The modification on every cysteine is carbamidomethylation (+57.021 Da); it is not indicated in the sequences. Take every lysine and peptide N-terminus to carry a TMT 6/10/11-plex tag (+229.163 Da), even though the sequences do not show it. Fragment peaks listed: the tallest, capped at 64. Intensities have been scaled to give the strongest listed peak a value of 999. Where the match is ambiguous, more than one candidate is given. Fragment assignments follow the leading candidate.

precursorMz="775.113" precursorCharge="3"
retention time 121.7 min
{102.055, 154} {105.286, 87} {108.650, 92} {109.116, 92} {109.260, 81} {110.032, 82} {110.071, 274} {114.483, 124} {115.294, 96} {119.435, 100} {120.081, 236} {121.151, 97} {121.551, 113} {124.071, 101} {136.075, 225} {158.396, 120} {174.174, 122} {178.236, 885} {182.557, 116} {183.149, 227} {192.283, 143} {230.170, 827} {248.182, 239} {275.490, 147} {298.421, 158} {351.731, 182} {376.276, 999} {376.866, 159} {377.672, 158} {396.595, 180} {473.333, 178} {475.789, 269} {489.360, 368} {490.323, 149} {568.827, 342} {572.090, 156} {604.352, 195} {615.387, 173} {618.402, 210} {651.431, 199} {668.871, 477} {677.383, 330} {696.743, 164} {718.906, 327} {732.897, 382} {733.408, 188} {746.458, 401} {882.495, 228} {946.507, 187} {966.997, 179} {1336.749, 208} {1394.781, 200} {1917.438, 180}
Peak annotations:
m/z 376.276: y1 +K
m/z 489.360: y2 +I
m/z 618.402: y3 +E
m/z 746.458: y4 +Q
m/z 351.731: b2^2 +KD
m/z 475.789: b4^2 +TF
m/z 568.827: b5^2 +W
m/z 604.352: b6^2 +A
m/z 668.871: b7^2 +E
m/z 732.897: b8^2 +Q
m/z 102.055: imm. E
m/z 120.081: imm. F
m/z 230.170: cleaved tag
Top hit: KDTFWAEQIQEIK, 99%
PTMs: only the fixed ones | Elemental formula: C99[13C]12H174N21[15N]3O29 | Bonds covered: 10 of 12 | Organism: Felis catus | Observed mass: 2322.317 Da | Residues the ladder does not order: K1-D2, T3-F4

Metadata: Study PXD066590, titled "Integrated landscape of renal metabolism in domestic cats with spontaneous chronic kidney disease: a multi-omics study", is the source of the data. Sampled organism(s): Felis catus. The peptides result from digestion with trypsin. Acquisition was done on Orbitrap Fusion Lumos.